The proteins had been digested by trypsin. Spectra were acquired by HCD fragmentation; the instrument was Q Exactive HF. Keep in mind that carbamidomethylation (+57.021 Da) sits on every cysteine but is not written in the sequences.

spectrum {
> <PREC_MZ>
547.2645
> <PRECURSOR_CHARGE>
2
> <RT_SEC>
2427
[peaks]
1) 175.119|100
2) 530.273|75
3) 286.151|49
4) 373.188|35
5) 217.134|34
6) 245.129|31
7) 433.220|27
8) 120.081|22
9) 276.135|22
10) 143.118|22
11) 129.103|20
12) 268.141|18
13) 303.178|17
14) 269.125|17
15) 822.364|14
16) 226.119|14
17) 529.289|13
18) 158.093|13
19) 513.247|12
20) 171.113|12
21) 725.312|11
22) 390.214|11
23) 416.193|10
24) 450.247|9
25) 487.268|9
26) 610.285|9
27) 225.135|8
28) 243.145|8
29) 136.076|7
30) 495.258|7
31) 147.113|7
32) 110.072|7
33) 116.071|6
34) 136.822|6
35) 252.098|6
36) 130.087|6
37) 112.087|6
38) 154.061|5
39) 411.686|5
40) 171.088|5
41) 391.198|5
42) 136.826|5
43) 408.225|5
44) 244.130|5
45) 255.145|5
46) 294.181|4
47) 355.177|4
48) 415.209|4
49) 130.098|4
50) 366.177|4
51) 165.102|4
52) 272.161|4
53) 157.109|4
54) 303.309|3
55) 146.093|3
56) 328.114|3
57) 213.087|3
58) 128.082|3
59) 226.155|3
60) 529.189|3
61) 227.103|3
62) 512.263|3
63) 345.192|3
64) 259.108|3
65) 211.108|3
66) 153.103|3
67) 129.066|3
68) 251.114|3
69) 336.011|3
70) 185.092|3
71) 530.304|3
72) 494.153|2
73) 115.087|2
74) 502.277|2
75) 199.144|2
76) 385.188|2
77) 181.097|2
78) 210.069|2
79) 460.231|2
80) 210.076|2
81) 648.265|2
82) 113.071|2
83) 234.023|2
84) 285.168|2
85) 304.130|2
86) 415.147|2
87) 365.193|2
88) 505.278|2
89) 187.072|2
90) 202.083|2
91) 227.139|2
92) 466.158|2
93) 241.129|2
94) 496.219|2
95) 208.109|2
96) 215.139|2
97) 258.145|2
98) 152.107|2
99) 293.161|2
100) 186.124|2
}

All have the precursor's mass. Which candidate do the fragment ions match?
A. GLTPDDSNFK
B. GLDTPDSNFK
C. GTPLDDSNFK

GLTPDDSNFK, candidate A. The b and y ions that match come to 10 for A, 6 for B and 6 for C.

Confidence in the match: near certain, 99%
Annotation:
120.08 immonium F
129.10 y1-18
130.09 y1-17
143.12 a2
147.11 y1
153.10 b2-18
171.11 b2
272.16 b3
294.18 y2
390.21 y3-18
391.20 y3-17
408.23 y3
411.69 y7(2+)
495.26 y4
610.29 y5
725.31 y6
822.36 y7